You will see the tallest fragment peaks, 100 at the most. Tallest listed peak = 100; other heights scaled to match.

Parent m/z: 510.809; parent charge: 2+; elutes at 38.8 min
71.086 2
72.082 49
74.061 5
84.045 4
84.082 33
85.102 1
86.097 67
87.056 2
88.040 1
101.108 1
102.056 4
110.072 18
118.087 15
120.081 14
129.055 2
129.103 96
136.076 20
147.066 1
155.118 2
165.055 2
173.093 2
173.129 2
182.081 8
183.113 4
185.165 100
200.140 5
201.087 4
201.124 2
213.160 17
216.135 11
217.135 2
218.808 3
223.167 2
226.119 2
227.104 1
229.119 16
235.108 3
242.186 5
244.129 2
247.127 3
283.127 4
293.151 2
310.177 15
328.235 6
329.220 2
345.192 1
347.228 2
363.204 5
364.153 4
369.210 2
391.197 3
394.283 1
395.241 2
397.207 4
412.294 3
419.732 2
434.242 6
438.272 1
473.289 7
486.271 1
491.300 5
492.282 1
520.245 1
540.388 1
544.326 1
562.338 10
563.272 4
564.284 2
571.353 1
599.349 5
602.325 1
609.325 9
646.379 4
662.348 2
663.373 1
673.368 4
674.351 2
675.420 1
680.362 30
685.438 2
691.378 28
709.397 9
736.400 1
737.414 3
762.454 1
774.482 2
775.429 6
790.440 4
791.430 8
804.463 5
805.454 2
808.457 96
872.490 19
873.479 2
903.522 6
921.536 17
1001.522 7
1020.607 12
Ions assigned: 185.165 [a2], 808.457 [y7], 86.097 [imm. L/I], 72.082 [imm. V], 84.082 [imm. K-NH3], 680.362 [y6], 136.076 [imm. Y], 921.536 [y8], 213.160 [b2], 229.119 [y2-H2O], 118.087 [y1], 1020.607 [precursor], 609.325 [y5], 791.430 [y7-NH3], 903.522 [b8], 328.235 [int KAK], 434.242 [int AKYA], 363.204 [int AKY], 242.186 [int IK], 200.140 [int KA], 491.300 [int KAKY], 790.440 [y7-H2O], 364.153 [int YAE], 201.087 [int AE], 102.056 [imm. E], 84.045 [imm. E-H2O], 412.294 [b4], 247.127 [y2], 235.108 [int YA], 774.482 [b7], 685.438 [b6-H2O], 662.348 [y6-H2O], 173.093 [int AE-CO], 540.388 [b5], 101.108 [imm. K], 394.283 [b4-H2O]
Leading candidate: VIKAKYAEV
Est. probability: 0.99
Modifications: none
Molecular formula: C48H81N11O13
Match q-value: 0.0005
Protein: Structural maintenance of chromosomes protein 2 (SMC2, O95347)
Location: 888-896
Species: Homo sapiens
Order taken from the database: Y6-A7

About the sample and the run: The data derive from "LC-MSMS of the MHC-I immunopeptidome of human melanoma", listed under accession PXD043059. Sampled organism(s): Homo sapiens. Conditions of this sample: extract: MHC class I immunoprecipitated peptides. Was there a digestion step? No, the peptides were measured without protease treatment. Spectra from orbitrap.